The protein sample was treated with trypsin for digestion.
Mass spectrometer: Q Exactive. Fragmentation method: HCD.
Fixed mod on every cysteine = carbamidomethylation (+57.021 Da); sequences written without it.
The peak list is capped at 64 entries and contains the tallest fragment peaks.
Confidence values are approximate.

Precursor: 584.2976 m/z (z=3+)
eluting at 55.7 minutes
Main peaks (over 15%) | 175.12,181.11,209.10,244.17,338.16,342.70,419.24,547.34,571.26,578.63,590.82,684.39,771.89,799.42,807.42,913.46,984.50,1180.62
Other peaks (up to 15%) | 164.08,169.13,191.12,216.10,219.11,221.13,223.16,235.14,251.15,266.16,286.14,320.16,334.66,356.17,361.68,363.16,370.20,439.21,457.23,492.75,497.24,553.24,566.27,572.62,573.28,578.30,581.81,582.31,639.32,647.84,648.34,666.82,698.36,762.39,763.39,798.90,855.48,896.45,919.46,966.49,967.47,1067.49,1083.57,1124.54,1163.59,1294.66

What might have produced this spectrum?
1) HAFTNPVANDHKPFR (99%)

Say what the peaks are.
y1+ (175.12); a2+ (181.11); AF-CO internal (191.12); b2+ (209.10); TN internal (216.10); AF internal (219.11); HK internal (266.16); b5++ (286.14); AFT internal (320.16); b6++ (334.66); b3-H2O+ (338.16); y5++ (342.70); b3+ (356.17); FTN internal (363.16); y3+ (419.24); b4-H2O+ (439.21); y8++ (492.75); PVAND internal (497.24); y4+ (547.34); b5+ (571.26); parent-H2O+++ (578.30); parent-NH3+++ (578.63); y10-H2O++ (581.81); y10-NH3++ (582.31); y10++ (590.82); y11-NH3++ (639.32); y11++ (647.84); y11++ iso1 (648.34); b12++ (666.82); y5+ (684.39); y12++ (698.36); y13-NH3++ (763.39); y13++ (771.89); y14-NH3++ (798.90); y6+ (799.42); y14++ (807.42); y7+ (913.46); y8-H2O+ (966.49); y8-NH3+ (967.47); y8+ (984.50); b10+ (1067.49); y9+ (1083.57); y10-NH3+ (1163.59); y10+ (1180.62); y11+ (1294.66)

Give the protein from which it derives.
Porin (aq_1862, O67714), residues 152 to 166.

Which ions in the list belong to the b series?
b2, b3, b5, b6, b10 and b12.

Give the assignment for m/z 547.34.
The m/z 547.34 peak is y4+, meaning the last 4 residues (KPFR), charge 1+.

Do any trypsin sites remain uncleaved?
There are none.